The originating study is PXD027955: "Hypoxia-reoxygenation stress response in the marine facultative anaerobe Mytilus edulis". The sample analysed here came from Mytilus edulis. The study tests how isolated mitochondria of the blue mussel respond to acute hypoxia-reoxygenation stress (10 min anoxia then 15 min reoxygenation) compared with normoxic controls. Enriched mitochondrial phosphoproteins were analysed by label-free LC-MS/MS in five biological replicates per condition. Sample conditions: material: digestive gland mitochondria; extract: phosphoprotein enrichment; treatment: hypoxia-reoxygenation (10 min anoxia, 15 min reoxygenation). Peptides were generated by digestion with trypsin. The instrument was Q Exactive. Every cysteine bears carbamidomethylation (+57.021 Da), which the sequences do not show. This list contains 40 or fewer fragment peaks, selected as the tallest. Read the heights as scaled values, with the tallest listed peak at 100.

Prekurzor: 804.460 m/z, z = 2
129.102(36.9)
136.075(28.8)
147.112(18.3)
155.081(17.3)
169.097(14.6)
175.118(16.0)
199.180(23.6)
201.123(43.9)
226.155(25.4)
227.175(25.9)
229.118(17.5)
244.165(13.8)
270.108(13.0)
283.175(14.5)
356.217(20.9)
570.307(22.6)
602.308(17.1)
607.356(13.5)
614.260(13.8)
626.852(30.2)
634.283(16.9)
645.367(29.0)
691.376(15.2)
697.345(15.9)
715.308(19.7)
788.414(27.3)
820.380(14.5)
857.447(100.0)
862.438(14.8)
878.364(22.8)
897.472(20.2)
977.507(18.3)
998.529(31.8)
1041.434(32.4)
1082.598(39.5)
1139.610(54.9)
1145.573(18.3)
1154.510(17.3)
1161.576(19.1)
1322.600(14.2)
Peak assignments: 175.118 -> y1 +R; 645.367 -> y6; 857.447 -> y8 +PD; 1082.598 -> y10 +PK; 1139.610 -> y11 +G; 570.307 -> y11++; 626.852 -> y12++ +L; 691.376 -> y13++ +E; 227.175 -> b2 +LL; 356.217 -> b3 +E; 199.180 -> a2; 283.175 -> internal GPK
Best candidate: LLELGPKPDVAAQTR
Confidence: secure
Not ruled out: none close
Modifications: none | Explained intensity: 40% | Bonds covered: 7 of 14 | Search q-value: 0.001 | Residues whose order the peaks leave open: P6-K7, P8-D9, V10-T14